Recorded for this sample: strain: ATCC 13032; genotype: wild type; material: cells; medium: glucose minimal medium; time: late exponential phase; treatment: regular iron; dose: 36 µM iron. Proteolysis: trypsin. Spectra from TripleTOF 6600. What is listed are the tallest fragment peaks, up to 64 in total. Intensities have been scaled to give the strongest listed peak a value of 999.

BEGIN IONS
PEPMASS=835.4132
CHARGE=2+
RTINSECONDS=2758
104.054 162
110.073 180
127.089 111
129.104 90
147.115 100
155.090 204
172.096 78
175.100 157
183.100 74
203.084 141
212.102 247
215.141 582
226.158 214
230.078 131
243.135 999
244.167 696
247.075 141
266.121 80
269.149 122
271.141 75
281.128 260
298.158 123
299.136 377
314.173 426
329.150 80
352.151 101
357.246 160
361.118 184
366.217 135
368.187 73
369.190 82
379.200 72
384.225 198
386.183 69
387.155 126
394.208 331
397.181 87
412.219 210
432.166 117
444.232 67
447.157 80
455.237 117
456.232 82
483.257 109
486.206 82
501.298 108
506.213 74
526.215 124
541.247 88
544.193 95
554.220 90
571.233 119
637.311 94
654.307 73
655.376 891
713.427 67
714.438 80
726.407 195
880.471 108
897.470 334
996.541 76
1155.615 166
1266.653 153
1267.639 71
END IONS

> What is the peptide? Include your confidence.
IEAMDNVGNAPGGSLPK
Confidence: near certain

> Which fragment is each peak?
Imm-M: 104.054
y1: 147.115
int AM: 203.084
int PGG: 212.102
a2: 215.141
int DN: 230.078
b2: 243.135
y2: 244.167
int MD: 247.075
int NVG: 271.141
int PGGS: 299.136
b3: 314.173
y3: 357.246
int MDN: 361.118
y9-NH3²⁺: 412.219
y5: 501.298
y7: 655.376
y8: 726.407
y10: 897.470
y11: 996.541

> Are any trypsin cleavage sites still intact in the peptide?
None present.

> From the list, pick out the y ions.
y1, y2, y3, y5, y7, y8, y10 and y11.